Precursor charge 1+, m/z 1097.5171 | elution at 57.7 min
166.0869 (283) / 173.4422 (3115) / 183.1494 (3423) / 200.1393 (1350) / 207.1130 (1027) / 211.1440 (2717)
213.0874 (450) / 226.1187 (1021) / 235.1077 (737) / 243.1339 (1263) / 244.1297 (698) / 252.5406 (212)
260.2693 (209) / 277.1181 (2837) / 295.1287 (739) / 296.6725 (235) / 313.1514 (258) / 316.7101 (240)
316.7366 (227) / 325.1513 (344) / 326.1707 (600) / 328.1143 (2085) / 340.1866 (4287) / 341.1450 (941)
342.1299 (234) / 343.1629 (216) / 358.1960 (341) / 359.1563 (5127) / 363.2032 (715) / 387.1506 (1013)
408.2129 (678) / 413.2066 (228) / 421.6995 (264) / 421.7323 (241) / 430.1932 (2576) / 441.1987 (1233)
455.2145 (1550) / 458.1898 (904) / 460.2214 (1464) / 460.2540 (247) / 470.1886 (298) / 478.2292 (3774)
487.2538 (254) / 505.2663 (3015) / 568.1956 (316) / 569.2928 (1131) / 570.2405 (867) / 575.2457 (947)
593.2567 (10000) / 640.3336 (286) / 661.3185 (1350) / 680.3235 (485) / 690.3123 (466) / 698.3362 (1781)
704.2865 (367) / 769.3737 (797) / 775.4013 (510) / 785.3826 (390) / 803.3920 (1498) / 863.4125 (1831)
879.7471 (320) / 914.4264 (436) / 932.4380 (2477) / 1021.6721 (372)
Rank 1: YAKDDPLEF 0.99
PTMs: none
Elemental formula: C51H72N10O17
Monoisotopic mass: 1096.5077 Da
Precursor error: +1.9 ppm
Matched intensity: 64%
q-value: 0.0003
Taxon: Homo sapiens
Precursor neutral mass: 1096.510 Da
Ions assigned:
y1 166.0869
y2 295.1287
y3 408.2129
y4 505.2663
y7 863.4125
b2 235.1077
b3 363.2032
b4 478.2292
b5 593.2567
b6 690.3123
b7 803.3920
b8 932.4380
y2-18 277.1181
y4-18 487.2538
b4-18 460.2214
b5-18 575.2457
b7-18 785.3826
b8-18 914.4264
a2 207.1130
a7 775.4013
int(DPL) 326.1707
int(DDP) 328.1143
int(PLE) 340.1866
int(KDD) 359.1563
int(AKDD) 430.1932
int(DDPL) 441.1987
int(DPLE) 455.2145

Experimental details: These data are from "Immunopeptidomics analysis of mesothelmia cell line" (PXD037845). organism=Homo sapiens. These peptides were analyzed without prior protease digestion. Acquisition was done on Orbitrap Fusion.